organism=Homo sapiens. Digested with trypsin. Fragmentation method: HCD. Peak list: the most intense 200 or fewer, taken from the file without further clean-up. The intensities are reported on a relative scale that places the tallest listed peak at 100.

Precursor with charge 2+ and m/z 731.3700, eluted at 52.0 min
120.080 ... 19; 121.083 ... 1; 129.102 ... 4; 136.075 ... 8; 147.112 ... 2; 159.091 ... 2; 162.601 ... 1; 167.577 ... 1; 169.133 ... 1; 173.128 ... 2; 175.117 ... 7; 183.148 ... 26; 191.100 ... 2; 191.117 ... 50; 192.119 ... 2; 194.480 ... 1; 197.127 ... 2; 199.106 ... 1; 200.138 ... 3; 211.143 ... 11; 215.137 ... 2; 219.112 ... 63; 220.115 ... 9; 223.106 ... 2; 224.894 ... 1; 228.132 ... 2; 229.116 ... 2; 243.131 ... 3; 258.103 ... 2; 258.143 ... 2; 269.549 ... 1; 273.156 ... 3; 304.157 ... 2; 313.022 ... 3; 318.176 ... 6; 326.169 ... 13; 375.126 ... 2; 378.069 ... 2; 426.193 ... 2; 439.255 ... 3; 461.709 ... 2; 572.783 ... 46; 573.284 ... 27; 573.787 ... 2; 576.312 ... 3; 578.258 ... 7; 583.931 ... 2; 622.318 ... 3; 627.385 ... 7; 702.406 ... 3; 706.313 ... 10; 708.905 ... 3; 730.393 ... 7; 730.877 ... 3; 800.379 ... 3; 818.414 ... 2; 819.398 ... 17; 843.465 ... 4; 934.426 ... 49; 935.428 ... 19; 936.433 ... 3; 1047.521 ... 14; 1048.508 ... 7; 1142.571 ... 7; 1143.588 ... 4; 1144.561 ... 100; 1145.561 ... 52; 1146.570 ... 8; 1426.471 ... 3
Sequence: AFVPIDLQ(deam)C(cam)IER
How sure: 0.99
Formula: C65H104N16O20S
Intensity explained: 81%
Bond coverage: 7 of 11
Taxon: Homo sapiens
Annotation: 120.080: immonium F, 121.083: immonium F M+1, 169.133: VP-CO internal, 175.117: y1, 183.148: PI-CO internal, 191.117: a2, 192.119: a2 M+1, 197.127: VP internal, 211.143: PI internal, 215.137: LQ(deam)-CO internal, 219.112: b2, 220.115: b2 M+1, 229.116: ID internal, 243.131: LQ(deam) internal, 304.157: y2, 318.176: b3, 326.169: PID internal, 439.255: PIDL internal, 572.783: y9²⁺, 573.284: y9²⁺ M+1, 573.787: y9²⁺ M+2, 622.318: y10²⁺, 706.313: y5, 819.398: y6, 934.426: y7, 935.428: y7 M+1, 936.433: y7 M+2, 1144.561: y9, 1145.561: y9 M+1, 1146.570: y9 M+2